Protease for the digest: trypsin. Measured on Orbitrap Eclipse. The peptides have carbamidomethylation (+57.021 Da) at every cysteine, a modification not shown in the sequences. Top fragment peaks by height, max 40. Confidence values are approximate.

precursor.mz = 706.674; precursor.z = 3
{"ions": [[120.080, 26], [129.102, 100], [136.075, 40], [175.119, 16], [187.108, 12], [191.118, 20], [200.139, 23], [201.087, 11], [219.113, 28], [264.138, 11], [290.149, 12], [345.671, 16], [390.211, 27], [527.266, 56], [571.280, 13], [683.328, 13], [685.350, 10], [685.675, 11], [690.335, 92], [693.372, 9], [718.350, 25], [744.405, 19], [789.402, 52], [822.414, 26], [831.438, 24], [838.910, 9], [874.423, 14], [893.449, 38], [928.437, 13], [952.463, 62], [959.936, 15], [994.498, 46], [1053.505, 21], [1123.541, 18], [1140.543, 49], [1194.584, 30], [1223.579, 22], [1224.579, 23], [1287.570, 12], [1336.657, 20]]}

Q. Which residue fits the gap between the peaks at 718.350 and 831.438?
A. The interval measures 113.088 and matches leucine or isoleucine (L/I), residue mass 113.084.

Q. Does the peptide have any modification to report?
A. Modified: yes (oxidation on M10).

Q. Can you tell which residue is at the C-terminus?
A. R, that is, arginine.

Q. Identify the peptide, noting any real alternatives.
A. AKGDAGAFLM(ox)STYVYHNTR, probability 99%

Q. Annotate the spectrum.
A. 690.34: y5 | 952.46: y7 | 527.27: y4 | 789.40: y6 | 1140.54: y9 | 136.08: Imm-Y | 390.21: y3 | 120.08: b3-H2O++ | 718.35: b8 | 831.44: b9 | 1224.58: y10-CH4SO 13C | 200.14: b2 | 1223.58: y10-CH4SO | 1053.51: y8 | 1336.66: y11-CH4SO | 345.67: y5++ | 175.12: y1 | 959.94: y17++ | 571.28: b7 | 1287.57: y10 | 264.14: y4++
Likely also present: FAAETAEQYAGVR (2+, m/z 706.84): 219.11: b2 | 290.15: b3 | 693.37: y6 | 822.41: y7 | 893.45: y8 | 994.50: y9 | 1123.54: y10